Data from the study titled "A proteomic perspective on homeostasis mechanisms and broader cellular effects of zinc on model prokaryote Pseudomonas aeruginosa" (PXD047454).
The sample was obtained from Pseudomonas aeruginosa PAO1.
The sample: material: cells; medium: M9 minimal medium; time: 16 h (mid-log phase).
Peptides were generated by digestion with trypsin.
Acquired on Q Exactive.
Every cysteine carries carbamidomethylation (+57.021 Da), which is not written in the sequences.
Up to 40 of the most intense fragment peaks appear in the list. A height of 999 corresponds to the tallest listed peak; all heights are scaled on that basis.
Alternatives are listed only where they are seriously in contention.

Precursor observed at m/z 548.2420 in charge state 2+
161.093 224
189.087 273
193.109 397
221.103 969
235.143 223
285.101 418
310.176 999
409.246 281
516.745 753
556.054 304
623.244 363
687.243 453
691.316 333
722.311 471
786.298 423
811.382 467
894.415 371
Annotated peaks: 310.176 y2 +YK, 409.246 y3 +V, 811.382 y7, 285.101 b2 +HM(+15.99), 687.243 b6, 786.298 b7 +V, 894.415 y8-CH4SO, 221.103 b2-CH4SO, 623.244 b6-CH4SO, 722.311 b7-CH4SO
Peptide: HM(+15.99)SAEDVYK
Confidence in the match: 90%
Modifications: oxidation on M2; Elemental formula: C46H70N12O17S; Matched intensity: 68%; Stretches of unproven order: H1-M2, S3-D6, Y8-K9